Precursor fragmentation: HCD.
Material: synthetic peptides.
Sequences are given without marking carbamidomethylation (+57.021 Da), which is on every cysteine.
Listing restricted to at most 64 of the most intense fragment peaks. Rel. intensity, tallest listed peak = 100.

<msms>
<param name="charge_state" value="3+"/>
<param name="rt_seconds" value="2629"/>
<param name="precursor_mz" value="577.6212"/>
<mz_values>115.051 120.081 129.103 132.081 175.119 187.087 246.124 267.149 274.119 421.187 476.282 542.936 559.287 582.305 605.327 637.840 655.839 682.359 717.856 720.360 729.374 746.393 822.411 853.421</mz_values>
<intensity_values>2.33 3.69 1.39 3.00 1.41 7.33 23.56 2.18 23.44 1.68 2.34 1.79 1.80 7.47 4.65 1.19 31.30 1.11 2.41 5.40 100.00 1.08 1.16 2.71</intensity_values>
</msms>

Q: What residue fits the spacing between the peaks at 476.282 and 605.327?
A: gap=129.045; residue=glutamate (E); residue mass=129.043

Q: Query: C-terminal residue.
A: Arginine, R.

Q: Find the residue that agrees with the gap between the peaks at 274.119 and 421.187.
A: Difference 147.068, in line with phenylalanine (F) (residue mass 147.068).

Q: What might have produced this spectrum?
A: SWFFSRSLDESTLR (99%)

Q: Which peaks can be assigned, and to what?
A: 120.081 is Imm-F, 175.119 is y1, 246.124 is a2, 274.119 is b2, 421.187 is b3, 476.282 is y4, 582.305 is y10^2+, 605.327 is y5, 655.839 is y11^2+, 729.374 is y12^2+, 822.411 is y13^2+

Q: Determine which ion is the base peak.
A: The peak at m/z 729.374 is assigned to y12^2+, which represents the last 12 residues (FFSRSLDESTLR), charge 2+.

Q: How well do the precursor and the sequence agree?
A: m/z (calc) = 577.6214; error = -0.4 ppm.

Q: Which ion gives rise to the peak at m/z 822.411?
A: m/z 822.411 represents y13^2+, namely the last 13 residues (WFFSRSLDESTLR), charge 2+.